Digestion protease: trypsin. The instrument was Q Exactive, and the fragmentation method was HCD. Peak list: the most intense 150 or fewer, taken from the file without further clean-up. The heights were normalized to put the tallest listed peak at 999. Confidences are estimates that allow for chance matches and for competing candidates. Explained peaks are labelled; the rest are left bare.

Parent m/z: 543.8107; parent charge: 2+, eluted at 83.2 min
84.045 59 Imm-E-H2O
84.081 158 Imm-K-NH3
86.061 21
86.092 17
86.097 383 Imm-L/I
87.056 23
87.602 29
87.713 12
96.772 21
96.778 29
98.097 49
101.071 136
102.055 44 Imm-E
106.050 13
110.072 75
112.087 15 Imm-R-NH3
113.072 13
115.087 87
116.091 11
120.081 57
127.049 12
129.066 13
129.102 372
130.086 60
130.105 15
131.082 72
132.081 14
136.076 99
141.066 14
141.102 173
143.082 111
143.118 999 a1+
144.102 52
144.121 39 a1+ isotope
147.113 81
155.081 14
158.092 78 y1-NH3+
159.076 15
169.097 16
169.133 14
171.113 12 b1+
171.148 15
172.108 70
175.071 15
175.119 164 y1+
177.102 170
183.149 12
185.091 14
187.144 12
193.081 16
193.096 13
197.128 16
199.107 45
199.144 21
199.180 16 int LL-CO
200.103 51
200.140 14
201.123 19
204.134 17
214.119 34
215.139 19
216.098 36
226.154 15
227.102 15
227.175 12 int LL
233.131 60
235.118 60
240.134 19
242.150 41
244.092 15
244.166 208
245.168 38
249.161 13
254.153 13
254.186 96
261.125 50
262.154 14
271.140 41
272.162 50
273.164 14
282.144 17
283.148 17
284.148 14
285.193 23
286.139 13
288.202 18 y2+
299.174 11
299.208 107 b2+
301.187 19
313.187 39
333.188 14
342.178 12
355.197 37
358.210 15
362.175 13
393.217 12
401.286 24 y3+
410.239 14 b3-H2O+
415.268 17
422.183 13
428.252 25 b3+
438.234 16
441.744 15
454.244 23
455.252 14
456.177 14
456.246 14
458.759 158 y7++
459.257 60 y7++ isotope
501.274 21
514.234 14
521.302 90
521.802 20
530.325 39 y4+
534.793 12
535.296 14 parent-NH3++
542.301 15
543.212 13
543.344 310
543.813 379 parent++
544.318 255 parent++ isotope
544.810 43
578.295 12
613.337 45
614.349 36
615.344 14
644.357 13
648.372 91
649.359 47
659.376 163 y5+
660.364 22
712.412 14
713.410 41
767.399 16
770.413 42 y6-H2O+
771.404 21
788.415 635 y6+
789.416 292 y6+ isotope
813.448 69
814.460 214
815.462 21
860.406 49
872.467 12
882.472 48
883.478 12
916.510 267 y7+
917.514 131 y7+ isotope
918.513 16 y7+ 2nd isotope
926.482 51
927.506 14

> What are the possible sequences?
(cam)-IKEEELLR
Confidence in the match: probable